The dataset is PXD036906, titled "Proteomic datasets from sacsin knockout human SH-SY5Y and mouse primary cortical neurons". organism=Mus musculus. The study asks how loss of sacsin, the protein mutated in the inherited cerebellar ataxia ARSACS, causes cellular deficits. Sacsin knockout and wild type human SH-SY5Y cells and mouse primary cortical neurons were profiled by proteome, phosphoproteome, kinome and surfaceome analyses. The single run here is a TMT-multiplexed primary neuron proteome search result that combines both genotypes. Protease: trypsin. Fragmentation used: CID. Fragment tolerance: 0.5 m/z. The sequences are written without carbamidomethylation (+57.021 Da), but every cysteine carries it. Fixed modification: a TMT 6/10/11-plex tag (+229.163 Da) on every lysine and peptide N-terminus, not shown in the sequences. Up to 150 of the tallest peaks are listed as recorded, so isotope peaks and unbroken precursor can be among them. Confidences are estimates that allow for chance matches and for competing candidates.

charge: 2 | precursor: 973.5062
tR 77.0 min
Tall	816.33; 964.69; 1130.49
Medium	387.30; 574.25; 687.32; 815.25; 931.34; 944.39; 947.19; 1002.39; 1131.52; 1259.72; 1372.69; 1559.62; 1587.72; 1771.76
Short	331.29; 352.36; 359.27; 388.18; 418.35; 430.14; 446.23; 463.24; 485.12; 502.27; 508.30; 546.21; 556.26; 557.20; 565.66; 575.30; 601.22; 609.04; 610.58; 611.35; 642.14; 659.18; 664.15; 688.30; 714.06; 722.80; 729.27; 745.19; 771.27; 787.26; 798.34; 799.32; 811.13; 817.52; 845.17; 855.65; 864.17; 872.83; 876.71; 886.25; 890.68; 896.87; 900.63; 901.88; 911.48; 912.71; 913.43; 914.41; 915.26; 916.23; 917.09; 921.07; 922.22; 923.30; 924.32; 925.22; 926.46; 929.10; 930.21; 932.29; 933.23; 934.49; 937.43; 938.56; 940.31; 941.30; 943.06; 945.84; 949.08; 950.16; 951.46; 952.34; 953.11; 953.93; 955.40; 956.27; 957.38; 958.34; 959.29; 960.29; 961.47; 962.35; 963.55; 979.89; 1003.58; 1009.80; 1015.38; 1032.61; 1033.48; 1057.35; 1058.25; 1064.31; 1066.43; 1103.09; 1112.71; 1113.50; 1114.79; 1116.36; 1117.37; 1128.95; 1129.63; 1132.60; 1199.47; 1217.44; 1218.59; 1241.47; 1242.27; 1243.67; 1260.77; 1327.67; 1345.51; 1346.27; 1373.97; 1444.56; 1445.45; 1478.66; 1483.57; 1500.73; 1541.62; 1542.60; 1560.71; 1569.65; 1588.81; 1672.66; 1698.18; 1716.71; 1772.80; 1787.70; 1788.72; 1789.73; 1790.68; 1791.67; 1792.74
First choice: ESQLQEADSQVDLVR 99%
Mods: only the fixed ones
Formula: C78[13C]4H137N22[15N]O31
Calculated monoisotopic mass: 1944.9955 Da
Intensity explained: 72%
Cleavages seen: 14 of 14
Taxon: Mus musculus
What each peak is: [(816.33, "y7"), (1130.49, "b8"), (964.69, "p-H2O++"), (1559.62, "b12"), (944.39, "b6"), (1002.39, "y9"), (387.30, "y3"), (815.25, "b5"), (1131.52, "y10"), (687.32, "b4"), (574.25, "b3"), (1587.72, "y14"), (1771.76, "b14"), (1259.72, "y11"), (1372.69, "y12"), (931.34, "y8"), (1015.38, "b7"), (1560.71, "b12 13C"), (817.52, "y7 13C"), (359.27, "b1"), (1444.56, "b11"), (1345.51, "b10"), (1672.66, "b13"), (1588.81, "y14 13C"), (502.27, "y4"), (446.23, "b2"), (729.27, "y6"), (1132.60, "y10 13C"), (1772.80, "b14 13C"), (601.22, "y5"), (1217.44, "b9"), (1445.45, "b11 13C"), (1500.73, "y13"), (546.21, "a3"), (913.43, "y8-H2O"), (1241.47, "y11-H2O"), (1483.57, "y13-NH3"), (388.18, "y3 13C"), (575.30, "b3 13C"), (932.29, "y8 13C"), (1003.58, "y9 13C"), (688.30, "b4 13C"), (1218.59, "b9 13C"), (1260.77, "y11 13C")]